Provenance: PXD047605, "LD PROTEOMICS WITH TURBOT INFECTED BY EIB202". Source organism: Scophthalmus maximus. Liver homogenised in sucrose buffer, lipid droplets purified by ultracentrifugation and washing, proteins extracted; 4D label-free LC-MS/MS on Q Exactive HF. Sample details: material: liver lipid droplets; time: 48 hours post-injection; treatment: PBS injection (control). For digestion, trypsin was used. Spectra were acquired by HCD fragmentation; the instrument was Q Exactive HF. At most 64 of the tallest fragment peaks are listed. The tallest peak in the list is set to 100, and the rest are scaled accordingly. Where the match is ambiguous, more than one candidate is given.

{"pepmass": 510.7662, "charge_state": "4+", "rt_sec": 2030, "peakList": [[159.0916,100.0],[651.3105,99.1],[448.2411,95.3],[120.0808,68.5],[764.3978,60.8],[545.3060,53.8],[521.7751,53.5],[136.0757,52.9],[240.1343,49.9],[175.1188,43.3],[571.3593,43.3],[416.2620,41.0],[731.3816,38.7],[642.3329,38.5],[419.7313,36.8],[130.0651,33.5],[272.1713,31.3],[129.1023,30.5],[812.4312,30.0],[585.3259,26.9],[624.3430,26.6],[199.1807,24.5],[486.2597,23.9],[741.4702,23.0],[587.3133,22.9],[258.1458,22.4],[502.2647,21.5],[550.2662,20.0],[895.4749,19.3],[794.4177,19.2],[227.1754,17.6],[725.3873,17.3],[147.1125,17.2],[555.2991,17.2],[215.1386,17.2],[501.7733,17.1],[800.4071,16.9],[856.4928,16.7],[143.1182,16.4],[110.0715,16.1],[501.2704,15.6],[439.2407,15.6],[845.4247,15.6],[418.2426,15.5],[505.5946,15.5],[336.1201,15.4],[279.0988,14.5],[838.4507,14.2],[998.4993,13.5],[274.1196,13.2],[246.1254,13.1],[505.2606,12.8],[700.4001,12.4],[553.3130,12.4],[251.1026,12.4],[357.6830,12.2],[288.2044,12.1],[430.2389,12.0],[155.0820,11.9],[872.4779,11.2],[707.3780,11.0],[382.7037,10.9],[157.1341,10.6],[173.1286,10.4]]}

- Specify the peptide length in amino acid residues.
  It has 19 residues.

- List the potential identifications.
  RPLEGATSWFGPVSHSGVR [firm]

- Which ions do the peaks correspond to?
  110.0715 [immonium H]; 120.0808 [immonium F]; 155.0820 [internal GP]; 159.0916 [immonium W]; 175.1188 [y1]; 240.1343 [b4-NH3^2]; 246.1254 [internal SW-CO]; 274.1196 [internal SW]; 418.2426 [y4]; 419.7313 [y8^2]; 439.2407 [y9-H2O^2]; 448.2411 [y9^2]; 521.7751 [y10^2]; 553.3130 [b5]; 555.2991 [y5]; 624.3430 [b6]; 642.3329 [y6]; 707.3780 [b7-H2O]; 725.3873 [b7]; 794.4177 [b8-H2O]; 812.4312 [b8]; 838.4507 [y8]; 895.4749 [y9]; 998.4993 [b9]
Likely co-fragmented peptide: KDELVTNWEQIR (3+), giving 288.2044 [y2]; 416.2620 [y3]; 486.2597 [b4]; 545.3060 [y4]; 585.3259 [b5]; 731.3816 [y5]; 845.4247 [y6]